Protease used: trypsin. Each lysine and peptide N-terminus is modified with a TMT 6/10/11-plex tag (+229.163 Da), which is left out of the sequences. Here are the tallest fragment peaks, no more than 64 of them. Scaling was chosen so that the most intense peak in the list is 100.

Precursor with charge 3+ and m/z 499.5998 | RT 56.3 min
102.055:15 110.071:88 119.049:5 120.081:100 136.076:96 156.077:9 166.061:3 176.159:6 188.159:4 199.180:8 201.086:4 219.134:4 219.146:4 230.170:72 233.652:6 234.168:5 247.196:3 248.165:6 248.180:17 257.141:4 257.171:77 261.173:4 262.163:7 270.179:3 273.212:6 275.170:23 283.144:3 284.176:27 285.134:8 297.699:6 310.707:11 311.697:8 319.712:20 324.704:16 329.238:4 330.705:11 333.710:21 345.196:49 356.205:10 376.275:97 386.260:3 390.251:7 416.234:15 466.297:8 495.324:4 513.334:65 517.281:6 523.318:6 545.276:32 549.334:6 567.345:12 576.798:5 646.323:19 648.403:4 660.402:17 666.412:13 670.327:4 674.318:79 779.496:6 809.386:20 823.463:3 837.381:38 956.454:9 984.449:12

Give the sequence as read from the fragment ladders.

The precursor at m/z 499.5998 with charge 3+ has a neutral mass of 1495.778 Da.

With water plus a proton (19.018) as the starting point, the y ladder from the C-terminus reads:
y1 376.275: +357.257 = K(+229.16)
y2 513.334: +137.059 = H
y3 660.402: +147.068 = F
y4 823.463: +163.061 = Y
Gap from the last y ion to MH+: 673.32 = an unresolved gap

The b ladder begins at 1.007 (a proton) and is read from the N-terminus:
b1 345.196: +344.189 = perhaps D, after taking off the terminal +229.16
b2 416.234: +71.038 = A
b3 545.276: +129.042 = E
b4 674.318: +129.042 = E
b5 837.381: +163.063 = Y
b6 984.449: +147.068 = F
Last b -> MH+ - H2O (whole peptide): 494.33 = tentatively H + K(+229.16), order unknown

That gives [gap 344.189]AEEYFHK; these steps do not settle the rest.

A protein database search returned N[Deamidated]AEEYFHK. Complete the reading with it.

344.189: [TMT6plex]-N[Deamidated], 344.190 by calculation
Peptide mass: 1495.771 Da (calculated).

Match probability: 0.99
Peak annotations:
immonium E	102.055
immonium H	110.071
immonium F	120.081
immonium Y	136.076
int(AE)	201.086
whole tag	230.170
int(FH-CO)	257.141
y(2)²⁺	257.171
int(FH)	285.134
y(3)²⁺	330.705
b(1)	345.196
y(1)	376.275
b(2)	416.234
y(2)-H2O	495.324
y(2)	513.334
a(3)	517.281
b(3)	545.276
y(7)²⁺	576.798
a(4)	646.323
y(3)	660.402
b(4)	674.318
a(5)	809.386
y(4)	823.463
b(5)	837.381
a(6)	956.454
b(6)	984.449